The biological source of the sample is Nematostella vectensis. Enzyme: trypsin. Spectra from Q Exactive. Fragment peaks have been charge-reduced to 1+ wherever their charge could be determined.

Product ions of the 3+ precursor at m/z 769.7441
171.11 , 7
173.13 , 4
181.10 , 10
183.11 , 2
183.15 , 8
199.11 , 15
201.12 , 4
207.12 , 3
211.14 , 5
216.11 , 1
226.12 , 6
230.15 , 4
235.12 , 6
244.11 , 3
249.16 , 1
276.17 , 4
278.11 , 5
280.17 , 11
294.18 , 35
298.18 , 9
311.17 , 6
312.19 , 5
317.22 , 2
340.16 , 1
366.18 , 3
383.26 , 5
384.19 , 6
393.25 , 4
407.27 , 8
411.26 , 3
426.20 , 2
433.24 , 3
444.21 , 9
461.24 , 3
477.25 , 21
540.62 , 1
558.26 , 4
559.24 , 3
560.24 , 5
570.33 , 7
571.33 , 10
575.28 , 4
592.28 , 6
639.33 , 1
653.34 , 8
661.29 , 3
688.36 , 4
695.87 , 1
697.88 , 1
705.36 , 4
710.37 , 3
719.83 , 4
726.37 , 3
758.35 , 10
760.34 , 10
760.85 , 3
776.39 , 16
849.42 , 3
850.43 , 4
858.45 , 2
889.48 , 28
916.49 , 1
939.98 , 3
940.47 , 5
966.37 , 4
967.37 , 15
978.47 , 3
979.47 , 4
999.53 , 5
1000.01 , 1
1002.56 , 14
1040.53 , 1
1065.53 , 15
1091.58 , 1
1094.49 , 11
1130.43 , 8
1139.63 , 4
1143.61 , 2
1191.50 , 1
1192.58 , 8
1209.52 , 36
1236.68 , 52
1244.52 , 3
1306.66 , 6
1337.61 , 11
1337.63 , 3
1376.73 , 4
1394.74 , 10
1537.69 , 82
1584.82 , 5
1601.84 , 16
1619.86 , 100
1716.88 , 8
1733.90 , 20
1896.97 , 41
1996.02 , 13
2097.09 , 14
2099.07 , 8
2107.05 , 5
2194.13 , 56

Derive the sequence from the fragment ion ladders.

Precursor at m/z 769.7441 and 3+, hence neutral mass 2306.210 Da.

y series, read from the C-terminus, beginning at water plus a proton (19.018):
y? 317.22: +298.20 = residues not identified by this step
y? 477.25: +160.03 = C(+57.02)
y? 592.28: +115.03 = D
y? 705.36: +113.08 = L/I
y? 776.39: +71.03 = A
y? 889.48: +113.09 = L/I
y? 1002.56: +113.08 = L/I
y? 1139.63: +137.07 = H
y? 1236.68: +97.05 = P
y? 1394.74: +158.06 = a gap that fits A + S, or G + T (order open)
y? 1619.86: +225.12 = a gap that fits P + Q (order open)
y? 1733.90: +114.04 = N
y? 1896.97: +163.07 = Y
y? 1996.02: +99.05 = V
y? 2194.13: +198.11 = a gap that fits P + T (order open)
Step from the final y ion to the whole peptide (MH+): 113.09 = L/I

Reading the b ions from the N-terminus, with a proton (1.007) as the start:
b2 211.14: +210.13 = a gap that fits L/I + P (order open)
b3 312.19: +101.05 = T
b4 411.26: +99.07 = V
b6 688.36: +277.10 = a gap that fits N + Y (order open)

Across the two ladders, b 211.14 to the complement of y 2194.13: 97.04 = P

These steps get as far as LPTVYN<225.12><158.06>PHLLALDC[Carbamidomethyl]<298.20>, leaving the gaps open. Mass does not tell L from I, so L stands for either.

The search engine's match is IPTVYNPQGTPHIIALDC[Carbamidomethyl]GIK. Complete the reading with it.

Gap 225.12 -> PQ (225.111)
Gap 158.06 -> GT (158.069)
Gap 298.20 -> GIK (298.200)
The whole peptide comes to 2306.209 Da, against 2306.210 measured.

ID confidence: 99%
Peak assignments: y15 (1619.86), y20 (2194.13), y11 (1236.68), y17 (1896.97), b3-H2O (294.18), y8 (889.48), y4 (477.25), y16 (1733.90), y15-H2O (1601.84), y7 (776.39), int. PT (199.11), y9 (1002.56), y19 (2097.09), y18 (1996.02), int. PTV-H2O (280.17), int. PT-H2O (181.10), y13 (1394.74), int. PTV (298.18), a2 (183.15), b12++ (653.34), y16-NH3 (1716.88), int. GI (171.11), int. PQ (226.12), int. PH (235.12), int. PQGT (384.19), y5 (592.28), a4 (383.26), y17-NH3++ (940.47), b2 (211.14), int. YN (278.11), b3 (312.19), b15-H2O (1584.82), y10 (1139.63), y13-H2O (1376.73), y6 (705.36), b4-H2O (393.25), int. TV (201.12), int. PTVYN (575.28), b6 (688.36), int. TV-CO (173.13), int. PTVY (461.24), b4 (411.26), int. PH-CO (207.12), y17-H2O++ (939.98), y16-H2O++ (858.45), int. TV-H2O (183.11), y3 (317.22), int. NPQ (340.16), y13++ (697.88), y19-NH3++ (1040.53)